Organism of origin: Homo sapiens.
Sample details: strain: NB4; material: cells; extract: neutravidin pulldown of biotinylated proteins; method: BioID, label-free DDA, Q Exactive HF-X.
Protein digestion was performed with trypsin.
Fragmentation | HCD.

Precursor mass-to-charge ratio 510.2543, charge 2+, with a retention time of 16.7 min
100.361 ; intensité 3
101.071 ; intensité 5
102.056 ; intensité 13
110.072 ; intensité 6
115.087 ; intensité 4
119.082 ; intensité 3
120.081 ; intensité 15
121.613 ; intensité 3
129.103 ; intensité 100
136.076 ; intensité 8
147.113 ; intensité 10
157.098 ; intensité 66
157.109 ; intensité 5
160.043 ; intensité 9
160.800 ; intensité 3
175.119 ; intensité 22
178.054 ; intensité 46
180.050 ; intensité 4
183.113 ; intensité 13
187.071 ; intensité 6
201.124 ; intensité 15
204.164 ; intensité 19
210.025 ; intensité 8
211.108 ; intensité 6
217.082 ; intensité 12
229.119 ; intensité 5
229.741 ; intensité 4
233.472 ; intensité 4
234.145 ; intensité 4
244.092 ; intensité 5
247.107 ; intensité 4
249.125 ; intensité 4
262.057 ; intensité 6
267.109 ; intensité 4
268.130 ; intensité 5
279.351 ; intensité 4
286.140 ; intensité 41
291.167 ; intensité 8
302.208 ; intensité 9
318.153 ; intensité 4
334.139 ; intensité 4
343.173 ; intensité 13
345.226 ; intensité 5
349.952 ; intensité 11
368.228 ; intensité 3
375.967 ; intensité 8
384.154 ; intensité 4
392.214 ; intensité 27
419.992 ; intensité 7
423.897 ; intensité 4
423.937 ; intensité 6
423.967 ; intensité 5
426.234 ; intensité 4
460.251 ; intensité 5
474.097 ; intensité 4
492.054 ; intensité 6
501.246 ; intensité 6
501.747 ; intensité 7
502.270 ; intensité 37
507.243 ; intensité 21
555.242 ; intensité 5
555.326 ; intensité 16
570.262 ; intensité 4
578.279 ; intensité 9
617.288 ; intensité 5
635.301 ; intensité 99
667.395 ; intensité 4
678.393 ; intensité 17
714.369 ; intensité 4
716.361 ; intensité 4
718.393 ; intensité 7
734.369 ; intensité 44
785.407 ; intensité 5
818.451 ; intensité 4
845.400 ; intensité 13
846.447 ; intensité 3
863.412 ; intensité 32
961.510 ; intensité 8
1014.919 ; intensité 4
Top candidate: GVEVGADTGSK
Posterior probability: 99%
Elemental formula: C41H70N12O18 | Calculated mass: 1018.4931 Da | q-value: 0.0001 | Residues the ladder does not order: G1-V2
Assignments:
129.103 → a2
635.301 → y7
157.098 → b2
734.369 → y8
286.140 → b3
863.412 → y9
392.214 → y4
507.243 → y5
201.124 → internal VE-CO
845.400 → y9-H2O
102.056 → E immonium
217.082 → internal DT
147.113 → y1
578.279 → y6
291.167 → y3
501.747 → precursor-NH3 2+
187.071 → internal AD
211.108 → internal VE-H2O
501.246 → precursor-H2O 2+
229.119 → internal VE
268.130 → b3-H2O
244.092 → internal GAD
617.288 → y7-H2O
318.153 → y7 2+
234.145 → y2
716.361 → y8-H2O